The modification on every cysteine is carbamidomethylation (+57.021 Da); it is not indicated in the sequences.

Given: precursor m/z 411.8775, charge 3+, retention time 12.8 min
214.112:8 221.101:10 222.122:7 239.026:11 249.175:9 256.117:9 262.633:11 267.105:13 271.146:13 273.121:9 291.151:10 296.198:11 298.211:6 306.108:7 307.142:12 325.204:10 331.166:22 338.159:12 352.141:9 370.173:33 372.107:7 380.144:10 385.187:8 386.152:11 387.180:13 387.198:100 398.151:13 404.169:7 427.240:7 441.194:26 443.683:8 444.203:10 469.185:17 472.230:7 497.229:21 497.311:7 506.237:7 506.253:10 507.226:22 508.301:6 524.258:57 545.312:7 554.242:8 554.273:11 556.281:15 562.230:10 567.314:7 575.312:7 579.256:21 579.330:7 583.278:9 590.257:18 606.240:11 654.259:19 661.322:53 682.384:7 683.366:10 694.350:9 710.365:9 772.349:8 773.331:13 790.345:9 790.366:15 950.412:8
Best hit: KLAMEHHPDR
Estimated confidence: 90%
PTMs: none
Molecular formula: C52H84N18O15S
Theoretical neutral mass: 1232.6084 Da
Bonds covered: 4 of 9
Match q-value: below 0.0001
Protein: Chaperone protein DnaJ (dnaJ, P22305)
Position in protein: 25-34
Taxon: Caulobacter vibrioides
Observed mass: 1232.611 Da
Annotation:
| m/z | ion |
|---|---|
| 262.633 | y4 2+ |
| 273.121 | y2-NH3 |
| 296.198 | b3-NH3 |
| 331.166 | y5 2+ |
| 370.173 | y3-NH3 |
| 387.198 | y3 |
| 398.151 | internal-MEH |
| 404.169 | internal-EHH |
| 427.240 | b4-NH3 |
| 469.185 | internal-AMEH |
| 506.253 | y4-H2O |
| 507.226 | y4-NH3 |
| 524.258 | y4 |
| 556.281 | b5-NH3 |
| 661.322 | y5 |
| 710.365 | b6 |
| 772.349 | y6-H2O |
| 773.331 | y6-NH3 |
| 790.366 | y6 |

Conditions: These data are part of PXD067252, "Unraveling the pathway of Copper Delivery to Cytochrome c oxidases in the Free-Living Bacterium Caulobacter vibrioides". This one is from Caulobacter vibrioides NA1000. Protein digestion was performed with trypsin. What were the spectra measured on? timsTOF Pro.